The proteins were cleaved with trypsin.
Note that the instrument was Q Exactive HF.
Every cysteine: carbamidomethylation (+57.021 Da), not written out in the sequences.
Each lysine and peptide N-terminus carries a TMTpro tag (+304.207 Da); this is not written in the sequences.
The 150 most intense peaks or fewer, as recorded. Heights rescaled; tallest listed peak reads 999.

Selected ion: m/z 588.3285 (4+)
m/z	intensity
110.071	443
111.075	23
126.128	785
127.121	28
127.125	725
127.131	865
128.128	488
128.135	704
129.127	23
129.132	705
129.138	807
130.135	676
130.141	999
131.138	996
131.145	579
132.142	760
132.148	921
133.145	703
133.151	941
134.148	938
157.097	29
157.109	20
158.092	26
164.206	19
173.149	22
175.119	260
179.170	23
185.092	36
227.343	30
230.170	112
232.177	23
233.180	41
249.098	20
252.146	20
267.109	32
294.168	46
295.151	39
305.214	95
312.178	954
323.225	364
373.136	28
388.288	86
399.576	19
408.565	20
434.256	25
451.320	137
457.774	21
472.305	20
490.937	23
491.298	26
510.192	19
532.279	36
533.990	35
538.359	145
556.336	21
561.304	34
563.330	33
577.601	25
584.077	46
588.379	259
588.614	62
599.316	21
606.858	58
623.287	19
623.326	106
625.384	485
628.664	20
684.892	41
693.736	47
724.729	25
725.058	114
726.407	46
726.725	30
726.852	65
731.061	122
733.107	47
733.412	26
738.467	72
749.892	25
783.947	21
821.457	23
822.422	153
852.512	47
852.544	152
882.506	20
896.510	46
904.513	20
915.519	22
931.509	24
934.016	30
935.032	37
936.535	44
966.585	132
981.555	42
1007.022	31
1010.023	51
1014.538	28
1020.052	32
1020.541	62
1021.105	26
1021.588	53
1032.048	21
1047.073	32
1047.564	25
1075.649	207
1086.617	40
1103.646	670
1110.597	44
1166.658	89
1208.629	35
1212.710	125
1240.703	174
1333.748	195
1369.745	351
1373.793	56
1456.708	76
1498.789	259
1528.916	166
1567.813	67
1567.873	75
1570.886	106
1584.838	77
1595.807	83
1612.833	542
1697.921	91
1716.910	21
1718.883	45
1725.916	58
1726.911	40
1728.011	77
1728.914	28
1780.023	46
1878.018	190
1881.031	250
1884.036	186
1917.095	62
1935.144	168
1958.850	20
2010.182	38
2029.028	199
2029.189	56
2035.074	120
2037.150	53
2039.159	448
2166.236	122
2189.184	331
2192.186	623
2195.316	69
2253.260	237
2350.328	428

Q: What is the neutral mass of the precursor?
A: 2349.285 Da, calculated as (m/z − 1.00728) × 4.

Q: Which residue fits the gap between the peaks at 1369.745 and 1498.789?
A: A residue mass of 129.043, that of glutamate (E), matches the observed gap of 129.044.

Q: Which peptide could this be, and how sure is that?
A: KN[Deamidated]NHHEENISSK
Estimated probability: 85%
Also possible: KNN[Deamidated]HHEENISSK (15%)
Too few site-determining ions to place the modification firmly.

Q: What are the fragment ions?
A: 451.320 y1 | 625.384 y3 | 738.467 y4 | 852.512 y5 | 981.555 y6 | 1110.597 y7 | 852.544 b2 | 966.585 b3 | 1103.646 b4 | 1240.703 b5 | 1369.745 b6 | 1498.789 b7 | 749.892 b7^2+ | 1612.833 b8 | 1725.916 b9 | 1086.617 b4-17 | 1595.807 b8-17 | 1075.649 a4 | 1212.710 a5 | 1584.838 a8 | 1697.921 a9 | 584.077 parent-17^4+ | 373.136 EEN internal | 510.192 HEEN internal | 110.071 imm(H) | 305.214 whole tag | 126.128 reporter | 127.121 reporter | 127.125 reporter | 127.131 reporter | 128.128 reporter | 128.135 reporter | 129.127 reporter | 129.132 reporter | 129.138 reporter | 130.135 reporter | 130.141 reporter | 131.138 reporter | 131.145 reporter | 132.142 reporter | 132.148 reporter | 133.145 reporter | 133.151 reporter | 134.148 reporter | 111.075 imm(H) iso1 | 1726.911 b9 iso1

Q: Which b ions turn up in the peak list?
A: b2, b3, b4, b5, b6, b7, b8 and b9.

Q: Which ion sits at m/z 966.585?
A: m/z: 966.585 | Ion: b3 | Description: the first 3 residues (KNN), charge 1+